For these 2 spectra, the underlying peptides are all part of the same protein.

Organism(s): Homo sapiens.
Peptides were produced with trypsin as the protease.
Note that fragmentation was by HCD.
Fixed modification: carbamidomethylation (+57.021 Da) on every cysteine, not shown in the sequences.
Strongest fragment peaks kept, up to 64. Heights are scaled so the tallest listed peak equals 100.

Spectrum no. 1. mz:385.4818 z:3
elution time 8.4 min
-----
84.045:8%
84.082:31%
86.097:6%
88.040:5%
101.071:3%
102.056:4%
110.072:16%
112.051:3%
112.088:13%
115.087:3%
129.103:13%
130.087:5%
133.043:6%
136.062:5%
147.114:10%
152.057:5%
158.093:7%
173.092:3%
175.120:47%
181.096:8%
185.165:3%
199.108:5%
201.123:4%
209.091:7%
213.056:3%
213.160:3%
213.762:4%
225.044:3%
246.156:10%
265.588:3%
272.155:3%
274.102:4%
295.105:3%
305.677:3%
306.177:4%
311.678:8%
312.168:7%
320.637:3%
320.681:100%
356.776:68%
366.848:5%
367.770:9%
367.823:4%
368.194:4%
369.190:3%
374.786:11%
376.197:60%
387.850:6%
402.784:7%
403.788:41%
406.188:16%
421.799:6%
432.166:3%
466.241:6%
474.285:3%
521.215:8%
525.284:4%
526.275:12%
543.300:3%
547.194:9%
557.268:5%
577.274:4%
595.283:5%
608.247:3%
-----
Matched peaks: {"175.120": "y_1", "246.156": "y_2", "406.188": "y_3", "521.215": "y_4", "608.247": "y_5", "432.166": "b_3", "547.194": "b_4", "274.102": "b_4^2", "158.093": "y_1-NH3", "265.588": "b_4-NH3^2", "133.043": "a_1", "88.040": "imm D", "112.088": "imm R-NH3"}
Peptide candidates:
1) CRDDSDCAR | 0.99

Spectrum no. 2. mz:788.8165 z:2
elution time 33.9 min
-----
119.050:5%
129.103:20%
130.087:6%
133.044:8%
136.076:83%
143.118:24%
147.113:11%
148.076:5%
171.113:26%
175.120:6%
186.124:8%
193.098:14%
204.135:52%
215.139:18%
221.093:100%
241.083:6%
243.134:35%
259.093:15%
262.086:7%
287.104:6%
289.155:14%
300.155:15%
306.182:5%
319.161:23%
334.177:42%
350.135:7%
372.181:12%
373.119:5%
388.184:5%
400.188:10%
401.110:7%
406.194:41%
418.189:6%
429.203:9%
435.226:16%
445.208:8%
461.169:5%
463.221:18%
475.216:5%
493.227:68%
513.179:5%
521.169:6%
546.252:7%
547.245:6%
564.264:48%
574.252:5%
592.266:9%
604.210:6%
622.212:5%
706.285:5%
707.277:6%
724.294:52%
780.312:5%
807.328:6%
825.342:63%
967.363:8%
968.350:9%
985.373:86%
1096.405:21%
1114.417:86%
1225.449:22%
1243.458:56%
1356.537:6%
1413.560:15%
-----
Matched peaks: {"147.113": "y_1", "204.135": "y_2", "319.161": "y_3", "406.194": "y_4", "493.227": "y_5", "564.264": "y_6", "724.294": "y_7", "825.342": "y_8", "985.373": "y_9", "1114.417": "y_10", "1243.458": "y_11", "1356.537": "y_12", "1413.560": "y_13", "221.093": "b_2", "334.177": "b_3", "463.221": "b_4", "592.266": "b_5", "129.103": "y_1-H2O", "130.087": "y_1-NH3", "186.124": "y_2-H2O", "388.184": "y_4-H2O", "475.216": "y_5-H2O", "546.252": "y_6-H2O", "706.285": "y_7-H2O", "807.328": "y_8-H2O", "967.363": "y_9-H2O", "968.350": "y_9-NH3", "1096.405": "y_10-H2O", "1225.449": "y_11-H2O", "445.208": "b_4-H2O", "574.252": "b_5-H2O", "193.098": "a_2", "306.182": "a_3", "435.226": "a_4", "780.312": "prec-NH3^2", "143.118": "internal-GL-CO", "171.113": "internal-GL", "215.139": "internal-LE-CO", "241.083": "internal-EE-H2O", "243.134": "internal-LE", "259.093": "internal-EE", "262.086": "internal-CT", "300.155": "internal-GLE", "133.044": "imm C(cam)", "136.076": "imm Y"}
Peptide candidates:
1) YGLEECTCASSDGK | 0.99

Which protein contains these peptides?
Disintegrin and metalloproteinase domain-containing protein 10 (ADAM10, O14672).

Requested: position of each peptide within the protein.
CRDDSDCAR (524-532), YGLEECTCASSDGK (575-588).

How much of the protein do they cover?
In residues: 23 of 748, or 3%.